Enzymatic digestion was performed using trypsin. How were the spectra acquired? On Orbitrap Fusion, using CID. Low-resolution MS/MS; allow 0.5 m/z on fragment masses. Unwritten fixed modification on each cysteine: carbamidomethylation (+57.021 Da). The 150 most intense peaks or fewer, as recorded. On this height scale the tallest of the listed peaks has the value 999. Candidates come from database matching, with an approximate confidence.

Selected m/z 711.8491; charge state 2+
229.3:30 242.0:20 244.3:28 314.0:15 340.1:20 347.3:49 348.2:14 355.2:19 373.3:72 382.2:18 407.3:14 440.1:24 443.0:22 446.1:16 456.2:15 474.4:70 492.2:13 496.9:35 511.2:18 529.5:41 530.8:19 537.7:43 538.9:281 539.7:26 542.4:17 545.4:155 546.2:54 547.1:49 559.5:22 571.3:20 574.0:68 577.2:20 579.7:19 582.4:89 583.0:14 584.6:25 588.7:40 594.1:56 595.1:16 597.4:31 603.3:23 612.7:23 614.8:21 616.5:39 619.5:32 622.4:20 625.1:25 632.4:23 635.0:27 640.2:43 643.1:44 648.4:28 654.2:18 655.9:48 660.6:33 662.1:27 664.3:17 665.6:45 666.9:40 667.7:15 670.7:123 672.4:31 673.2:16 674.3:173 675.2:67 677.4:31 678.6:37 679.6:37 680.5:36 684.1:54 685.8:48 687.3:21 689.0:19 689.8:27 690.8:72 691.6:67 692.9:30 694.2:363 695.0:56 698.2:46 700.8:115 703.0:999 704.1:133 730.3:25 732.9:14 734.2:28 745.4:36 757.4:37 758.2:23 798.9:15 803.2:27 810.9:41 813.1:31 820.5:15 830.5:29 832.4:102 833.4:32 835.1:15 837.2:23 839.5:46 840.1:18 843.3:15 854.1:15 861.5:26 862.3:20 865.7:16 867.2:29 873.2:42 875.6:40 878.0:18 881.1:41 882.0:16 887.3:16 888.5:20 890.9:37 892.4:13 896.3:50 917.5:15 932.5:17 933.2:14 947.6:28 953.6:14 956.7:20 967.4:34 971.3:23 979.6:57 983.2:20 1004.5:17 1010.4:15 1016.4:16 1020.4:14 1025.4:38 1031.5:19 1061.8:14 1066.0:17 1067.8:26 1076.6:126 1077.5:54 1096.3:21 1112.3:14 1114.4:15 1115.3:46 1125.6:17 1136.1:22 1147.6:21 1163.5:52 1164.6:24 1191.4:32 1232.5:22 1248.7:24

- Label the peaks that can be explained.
    373.3 y3 +VVR
  474.4 y4 +T
  545.4 y5 +A
  674.3 y6 +E
  745.4 y7 +A
  832.4 y8 +S
  979.6 y9 +M[Oxidation]
  1076.6 y10 +P
  538.9 y10++
  582.4 y11++ +S
  347.3 b3 +QMS
  1248.7 b12
  242.0 b2-H2O
  703.0 prec-H2O++
  546.2 y5 M+1
  675.2 y6 M+1
  833.4 y8 M+1
  1077.5 y10 M+1

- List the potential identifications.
  QMSPM[Oxidation]SAEATVVR
Est. probability: 99%
Alternative assignments: n/a

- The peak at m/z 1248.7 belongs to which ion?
  m/z 1248.7: b12, the first 12 residues (QMSPMSAEATVV), charge 1+.

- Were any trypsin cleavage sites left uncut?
  None.

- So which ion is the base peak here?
  The ion prec-H2O++ accounts for m/z 703.0: the whole peptide after loss of water.